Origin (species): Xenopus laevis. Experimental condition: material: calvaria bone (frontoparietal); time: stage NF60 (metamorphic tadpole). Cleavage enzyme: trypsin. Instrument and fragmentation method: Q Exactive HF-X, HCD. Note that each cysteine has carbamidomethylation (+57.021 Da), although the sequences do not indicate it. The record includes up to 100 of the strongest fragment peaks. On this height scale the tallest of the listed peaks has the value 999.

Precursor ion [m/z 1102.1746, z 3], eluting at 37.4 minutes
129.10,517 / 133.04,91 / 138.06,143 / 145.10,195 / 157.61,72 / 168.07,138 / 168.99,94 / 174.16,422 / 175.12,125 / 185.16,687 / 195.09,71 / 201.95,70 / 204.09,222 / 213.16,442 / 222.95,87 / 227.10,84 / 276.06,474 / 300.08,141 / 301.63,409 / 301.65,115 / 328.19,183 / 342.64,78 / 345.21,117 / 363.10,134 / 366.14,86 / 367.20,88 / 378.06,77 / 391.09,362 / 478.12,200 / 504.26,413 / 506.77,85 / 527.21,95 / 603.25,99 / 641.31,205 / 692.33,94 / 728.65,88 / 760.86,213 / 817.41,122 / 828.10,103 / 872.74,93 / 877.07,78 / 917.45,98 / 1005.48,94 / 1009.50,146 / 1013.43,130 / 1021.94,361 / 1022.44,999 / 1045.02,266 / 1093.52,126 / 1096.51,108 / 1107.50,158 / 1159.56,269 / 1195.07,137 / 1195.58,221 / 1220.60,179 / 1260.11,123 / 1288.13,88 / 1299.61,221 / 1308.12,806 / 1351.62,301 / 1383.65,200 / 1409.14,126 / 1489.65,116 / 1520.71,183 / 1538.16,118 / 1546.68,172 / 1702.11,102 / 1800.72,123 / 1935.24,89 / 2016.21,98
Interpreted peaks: {"y3 +GYK": 367.20, "y4 +H": 504.26, "y5 +H": 641.31, "y9": 1107.50, "y10 +I": 1220.60, "y11 +Y": 1383.65, "y11²⁺": 692.33, "y12 +H": 1520.71, "y12²⁺": 760.86, "y13²⁺ +L": 817.41, "y15²⁺ +EA": 917.45, "y17²⁺ +AL": 1009.50, "y18²⁺ +A": 1045.02, "y20²⁺ +ND": 1159.56, "y21²⁺ +A": 1195.07, "y23²⁺ +PE": 1308.12, "y24²⁺ +S": 1351.62, "y25²⁺ +D": 1409.14, "y27²⁺ +DC": 1546.68, "b2 +IV": 213.16, "b3 +D": 328.19, "b5 +CD": 603.25, "y1-H2O": 129.10, "y19-H2O²⁺": 1093.52, "y23-NH3²⁺": 1299.61, "y27-NH3²⁺": 1538.16, "b27-NH3²⁺": 1489.65, "a2": 185.16, "precursor-NH3³⁺": 1096.51, "HG internal": 195.09, "PE internal": 227.10, "DC internal": 276.06, "CDS internal": 363.10, "DCD internal": 391.09, "DCDS internal": 478.12, "PEAND internal": 527.21, "imm C(cam)": 133.04, "y21²⁺ isotope": 1195.58}
Ranked matches: {"IVDCDSPEANDAALEALHYINTNHHHGYK": 0.99}
Molecular formula: C142H210N42O48S
Theoretical neutral mass: 3303.5003 Da
Error: +0.5 ppm
Explained intensity: 62%
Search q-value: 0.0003
Observed mass: 3303.502 Da
Residues the ladder does not order: I1-V2, P7-E8, N10-D11, A13-L14, E15-A16, N21-H24, G27-K29